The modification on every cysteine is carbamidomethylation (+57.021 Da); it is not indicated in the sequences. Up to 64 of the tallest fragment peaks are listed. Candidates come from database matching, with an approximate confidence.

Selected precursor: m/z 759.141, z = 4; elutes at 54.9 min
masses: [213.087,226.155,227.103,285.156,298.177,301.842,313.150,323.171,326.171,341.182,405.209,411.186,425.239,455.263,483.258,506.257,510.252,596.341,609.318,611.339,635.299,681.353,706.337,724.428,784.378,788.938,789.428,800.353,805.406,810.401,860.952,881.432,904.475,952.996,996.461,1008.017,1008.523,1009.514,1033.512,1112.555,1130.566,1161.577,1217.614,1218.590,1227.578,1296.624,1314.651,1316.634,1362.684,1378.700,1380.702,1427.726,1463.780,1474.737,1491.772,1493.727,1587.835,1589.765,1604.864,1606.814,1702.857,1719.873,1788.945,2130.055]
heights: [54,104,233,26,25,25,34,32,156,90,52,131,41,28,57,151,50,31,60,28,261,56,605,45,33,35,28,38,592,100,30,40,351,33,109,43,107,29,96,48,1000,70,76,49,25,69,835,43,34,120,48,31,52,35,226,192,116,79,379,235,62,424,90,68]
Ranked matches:
#1 DPKPTAAEDAKPTNGLLPSPEVVAETTER: high
PTMs: none
Theoretical neutral mass: 3032.5302 Da
Bonds covered: 17 of 28
Neutral mass: 3032.535 Da
Order taken from the database: D1-P2, P4-A7, D9-A10, K11-G15, T27-R29
Marked peaks: 1130.566 -> y10, 1314.651 -> y12, 706.337 -> y6, 805.406 -> y7, 1719.873 -> b17, 904.475 -> y8, 635.299 -> y5, 1606.814 -> b16, 227.103 -> internal PE, 1493.727 -> b15, 326.171 -> internal PEV, 506.257 -> y4, 411.186 -> internal PSPE, 996.461 -> b10, 226.155 -> internal PK, 810.401 -> b8, 1033.512 -> y9, 341.182 -> b3, 1589.765 -> b16-NH3, 1217.614 -> y11, 1296.624 -> y12-H2O, 2130.055 -> b21, 1702.857 -> b17-NH3, 483.258 -> internal PTNGL, 681.353 -> b7, 213.087 -> b2, 405.209 -> y3, 510.252 -> internal PSPEV, 425.239 -> internal PEVV, 313.150 -> internal PTN, 323.171 -> b3-H2O, 596.341 -> internal PTNGLL, 1427.726 -> y13, 285.156 -> internal NGL, 298.177 -> internal LPS

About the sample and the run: Organism of origin: Sordaria macrospora. Proteogenomics study refining the genome annotation of the model fungus Sordaria macrospora by combining database searches, six-frame translation and de novo peptide sequencing. Wild-type mycelium was grown in different media (BMM, CM, SWG) and for different times (2 to 7 days) to cover developmental and physiological states, including detection of A-to-I RNA editing events. Conditions of this sample: strain: R19027 (wild type); genotype: wild type; genome: PRJNA391581; material: mycelium; time: 7 days; medium: BMM liquid medium; method: trypsin digestion, pH 8. Digestion enzyme: trypsin.